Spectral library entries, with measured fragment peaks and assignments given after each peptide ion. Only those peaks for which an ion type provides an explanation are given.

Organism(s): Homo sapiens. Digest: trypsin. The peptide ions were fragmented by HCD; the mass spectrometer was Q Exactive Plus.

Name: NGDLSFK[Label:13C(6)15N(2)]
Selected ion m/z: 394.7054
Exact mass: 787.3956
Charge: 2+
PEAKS
86.096 (100.0) immonium L/I, 87.055 (42.9) a1, 88.039 (20.9) immonium D, 120.081 (20.9) immonium F,
137.117 (22.3) y1-H2O, 144.077 (7.0) a2, 155.127 (48.1) y1, 172.072 (10.7) b2,
201.124 (10.7) int LS, 229.118 (3.3) int DL, 287.099 (4.2) b3, 302.196 (33.3) y2,
383.154 (3.5) b4-NH3, 385.696 (3.7) precursor-H2O²⁺, 389.228 (45.8) y3, 502.311 (35.4) y4,
617.335 (8.3) y5, 674.362 (24.5) y6
$$$$
Estimated probability: 99%

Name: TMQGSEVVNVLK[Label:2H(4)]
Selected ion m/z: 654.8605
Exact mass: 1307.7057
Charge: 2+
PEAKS
151.138 (15.1) y1, 186.088 (11.1) int QG, 205.101 (100.0) a2, 214.119 (7.8) int VN,
233.096 (25.7) b2, 260.107 (10.5) int MQ, 264.222 (17.5) y2, 313.187 (8.3) int VVN,
361.154 (18.1) b3, 363.290 (6.4) y3, 373.173 (4.8) int GSEV, 477.334 (25.3) y4,
529.812 (39.2) y10-H2O²⁺, 576.402 (31.2) y5, 675.470 (17.7) y6, 804.507 (11.0) y7,
891.545 (16.7) y8, 1058.616 (8.7) y10-H2O, 1059.598 (33.7) y10-NH3, 1076.620 (29.6) y10
$$$$
Estimated probability: 99%